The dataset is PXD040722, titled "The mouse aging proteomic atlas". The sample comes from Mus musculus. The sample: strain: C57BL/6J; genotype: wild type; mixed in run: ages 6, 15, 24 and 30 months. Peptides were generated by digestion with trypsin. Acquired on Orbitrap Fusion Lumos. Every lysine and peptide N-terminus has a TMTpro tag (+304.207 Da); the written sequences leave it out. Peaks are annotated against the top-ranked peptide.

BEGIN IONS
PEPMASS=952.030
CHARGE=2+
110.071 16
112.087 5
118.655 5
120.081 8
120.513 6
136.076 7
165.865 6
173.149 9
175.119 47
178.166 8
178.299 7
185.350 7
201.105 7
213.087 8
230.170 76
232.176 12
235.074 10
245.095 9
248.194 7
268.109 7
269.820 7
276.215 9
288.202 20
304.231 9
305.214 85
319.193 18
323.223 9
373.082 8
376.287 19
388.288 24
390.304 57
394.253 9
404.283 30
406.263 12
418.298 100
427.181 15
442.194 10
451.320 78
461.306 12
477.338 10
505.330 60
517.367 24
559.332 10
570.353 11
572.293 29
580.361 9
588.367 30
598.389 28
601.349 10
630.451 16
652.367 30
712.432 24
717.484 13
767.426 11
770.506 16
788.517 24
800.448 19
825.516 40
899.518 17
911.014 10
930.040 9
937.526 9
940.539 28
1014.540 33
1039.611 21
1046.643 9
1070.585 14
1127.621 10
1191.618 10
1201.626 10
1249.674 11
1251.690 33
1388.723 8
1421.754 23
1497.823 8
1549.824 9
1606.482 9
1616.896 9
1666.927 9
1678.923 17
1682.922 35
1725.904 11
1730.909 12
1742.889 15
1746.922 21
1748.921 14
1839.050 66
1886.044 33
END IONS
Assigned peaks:
451.32	y_1
598.39	y_2
712.43	y_3
825.52	y_4
940.54	y_5
1039.61	y_6
1251.69	y_8
418.30	b_1
505.33	b_2
652.37	b_3
1191.62	b_8
1421.75	y_10-CH4SO
588.37	b_3-CH4SO
800.45	b_5-CH4SO
899.52	b_6-CH4SO
1014.54	b_7-CH4SO
1127.62	b_8-CH4SO
390.30	a_1
477.34	a_2
427.18	internal PDVD
120.08	F immonium
305.21	tag ion
Possible identities:
1. ISM[Oxidation]PDVDLNFK, very strong, 99%
Mods: oxidation on M3
Molecular formula: C73[13C]14H141N15[15N]4O25S
Monoisotopic mass: 1902.0418 Da
Share of listed intensity explained: 44%
Order taken from the database: P4-D5